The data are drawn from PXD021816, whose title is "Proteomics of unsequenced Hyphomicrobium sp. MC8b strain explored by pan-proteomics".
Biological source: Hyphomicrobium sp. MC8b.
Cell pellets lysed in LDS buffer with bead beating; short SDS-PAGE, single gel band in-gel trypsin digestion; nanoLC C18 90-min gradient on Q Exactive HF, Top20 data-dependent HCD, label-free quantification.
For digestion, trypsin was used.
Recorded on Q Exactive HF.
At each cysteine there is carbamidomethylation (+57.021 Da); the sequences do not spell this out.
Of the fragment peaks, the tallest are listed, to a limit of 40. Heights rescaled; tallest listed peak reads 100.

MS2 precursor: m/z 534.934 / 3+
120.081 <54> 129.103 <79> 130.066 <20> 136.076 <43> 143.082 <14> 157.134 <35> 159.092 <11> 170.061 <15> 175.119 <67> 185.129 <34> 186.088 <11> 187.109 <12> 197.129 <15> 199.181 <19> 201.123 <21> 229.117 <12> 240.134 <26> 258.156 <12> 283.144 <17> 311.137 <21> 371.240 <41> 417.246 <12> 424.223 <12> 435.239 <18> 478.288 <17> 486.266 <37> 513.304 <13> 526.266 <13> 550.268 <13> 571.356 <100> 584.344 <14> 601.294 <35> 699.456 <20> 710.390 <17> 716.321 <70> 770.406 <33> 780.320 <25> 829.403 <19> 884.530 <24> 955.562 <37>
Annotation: y1 175.119, y3 435.239, y4 550.268, y6 780.320, b4 526.266, b6 710.390, y2-CH4SO 258.156, y3-CH4SO 371.240, y4-CH4SO 486.266, y5-CH4SO 601.294, y6-CH4SO 716.321, y7-CH4SO 829.403, int(FYL) 424.223, Imm-F 120.081, Imm-Y 136.076
Proposed sequence: SKFYLALDDDLM(+15.99)R
Probability: 0.99
Calculated mass: 1601.7759 Da | Backbone bonds with an ion: 6 of 12 | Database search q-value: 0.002 | Stretches of unproven order: S1-Y4, L5-A6, L11-M12